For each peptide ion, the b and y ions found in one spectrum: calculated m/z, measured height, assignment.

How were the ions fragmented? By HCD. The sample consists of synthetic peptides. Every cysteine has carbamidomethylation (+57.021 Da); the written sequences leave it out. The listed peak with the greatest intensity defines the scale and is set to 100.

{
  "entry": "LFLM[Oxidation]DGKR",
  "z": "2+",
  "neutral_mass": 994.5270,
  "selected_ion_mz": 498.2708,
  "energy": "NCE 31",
  "msms": [[175.119,30,"y1"],[261.160,62,"b2"],[311.652,9,"y5(2+)"],[360.235,25,"y3"],[368.195,58,"y6(2+)"],[374.244,6,"b3"],[441.729,63,"y7(2+)"],[475.262,29,"y4"],[521.279,1,"b4"],[622.298,55,"y5"],[636.306,1,"b5"],[735.382,100,"y6"],[882.450,22,"y7"]]
}

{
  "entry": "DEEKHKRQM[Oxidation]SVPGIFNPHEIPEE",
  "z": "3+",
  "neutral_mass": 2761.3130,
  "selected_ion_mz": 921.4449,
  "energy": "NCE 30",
  "msms": [[148.060,4,"y1"],[245.077,5,"b2"],[277.103,7,"y2"],[374.156,100,"y3"],[487.240,13,"y4"],[643.301,5,"b10(2+)"],[689.836,3,"y12(2+)"],[692.836,39,"b11(2+)"],[753.341,3,"y6"],[767.368,2,"b6"],[826.415,12,"b14(2+)"],[850.394,6,"y7"],[899.949,6,"b15(2+)"],[956.970,28,"b16(2+)"],[964.437,2,"y8"],[1005.497,19,"b17(2+)"],[1074.026,8,"b18(2+)"],[1111.505,3,"y9"],[1131.060,4,"y19(2+)"],[1138.547,21,"b19(2+)"],[1195.089,22,"b20(2+)"],[1378.664,11,"y12"],[1384.664,5,"b11"]]
}

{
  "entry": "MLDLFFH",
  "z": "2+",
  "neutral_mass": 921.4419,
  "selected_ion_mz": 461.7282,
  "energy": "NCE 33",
  "msms": [[156.077,100,"y1"],[245.132,13,"b2"],[303.145,68,"y2"],[360.159,8,"b3"],[450.214,21,"y3"],[563.298,15,"y4"],[678.325,39,"y5"],[791.409,19,"y6"]]
}

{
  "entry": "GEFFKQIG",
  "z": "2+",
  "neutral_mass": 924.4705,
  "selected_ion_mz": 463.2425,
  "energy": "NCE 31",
  "msms": [[187.071,91,"b2"],[189.123,23,"y2"],[317.182,21,"y3"],[334.140,39,"b3"],[369.184,4,"b6(2+)"],[445.277,65,"y4"],[481.208,17,"b4"],[592.345,41,"y5"],[609.303,14,"b5"],[737.362,100,"b6"],[739.414,20,"y6"]]
}